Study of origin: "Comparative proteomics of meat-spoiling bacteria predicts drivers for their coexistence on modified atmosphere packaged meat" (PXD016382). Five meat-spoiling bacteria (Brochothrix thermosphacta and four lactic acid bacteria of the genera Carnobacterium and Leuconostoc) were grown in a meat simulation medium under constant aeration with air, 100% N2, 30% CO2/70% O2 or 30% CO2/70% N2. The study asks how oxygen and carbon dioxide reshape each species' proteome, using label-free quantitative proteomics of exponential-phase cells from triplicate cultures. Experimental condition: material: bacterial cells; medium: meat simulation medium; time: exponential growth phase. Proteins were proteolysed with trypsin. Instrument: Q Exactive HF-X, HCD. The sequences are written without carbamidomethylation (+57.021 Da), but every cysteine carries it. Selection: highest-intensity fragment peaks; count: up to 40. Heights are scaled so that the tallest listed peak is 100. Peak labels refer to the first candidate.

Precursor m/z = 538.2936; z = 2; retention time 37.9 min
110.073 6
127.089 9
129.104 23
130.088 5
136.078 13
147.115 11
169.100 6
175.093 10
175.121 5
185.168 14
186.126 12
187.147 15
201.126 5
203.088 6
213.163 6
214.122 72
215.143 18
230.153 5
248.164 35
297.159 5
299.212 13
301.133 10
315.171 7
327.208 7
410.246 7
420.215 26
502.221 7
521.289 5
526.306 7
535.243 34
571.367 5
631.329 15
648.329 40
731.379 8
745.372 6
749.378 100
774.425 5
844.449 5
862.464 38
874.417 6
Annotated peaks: 129.10 = y1-H2O; 130.09 = y1-NH3; 147.12 = y1; 185.17 = int(VI-CO); 186.13 = a3; 187.15 = int(IT-CO); 213.16 = int(VI); 214.12 = b3; 215.14 = int(IT); 230.15 = y2-H2O; 248.16 = y2; 299.21 = a4; 327.21 = b4; 410.25 = b5-H2O; 420.22 = y4; 535.24 = y5; 648.33 = y6; 749.38 = y7; 844.45 = y8-H2O; 862.46 = y8
Top candidate: GGVITIDGDTK
Est. probability: 0.99
Elemental formula: C45H78N12O18; Monoisotopic mass: 1074.5557 Da; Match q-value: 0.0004; Organism: Brochothrix thermosphacta; Order not shown by the fragments: G1-V3, G8-D9